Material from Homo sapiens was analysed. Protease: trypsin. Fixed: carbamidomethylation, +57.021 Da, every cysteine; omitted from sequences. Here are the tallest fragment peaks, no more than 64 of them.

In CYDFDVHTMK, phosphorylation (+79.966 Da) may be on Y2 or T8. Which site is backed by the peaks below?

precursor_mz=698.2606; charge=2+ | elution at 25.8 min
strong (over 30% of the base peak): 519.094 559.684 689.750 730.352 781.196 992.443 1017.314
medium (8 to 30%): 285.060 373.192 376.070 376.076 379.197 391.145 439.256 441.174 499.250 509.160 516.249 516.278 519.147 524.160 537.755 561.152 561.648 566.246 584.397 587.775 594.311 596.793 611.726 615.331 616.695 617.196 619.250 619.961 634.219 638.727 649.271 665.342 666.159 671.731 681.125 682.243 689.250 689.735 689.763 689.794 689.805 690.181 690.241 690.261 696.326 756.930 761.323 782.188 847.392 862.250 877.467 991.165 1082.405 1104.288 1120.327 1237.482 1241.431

Putting the modification on Y2 matches b3 at 519.094, b5 at 781.196 and y8 at 992.443; putting it on T8 does not. The position is Y2, as in CY[+79.9663]DFDVHTMK.

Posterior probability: 99%
What each peak is:
379.197	y3 +TMK
615.331	y5 +VH
730.352	y6 +D
992.443	y8 +DF
519.094	b3 +CY[+79.9663]D
666.159	b4 +F
781.196	b5 +D
1017.314	b7 +VH
509.160	b7^2+
559.684	b8^2+ +T
862.250	b6-H2O
376.070	a2
649.271	p-H3PO4^2+
689.250	p-H2O^2+
689.750	p-NH3^2+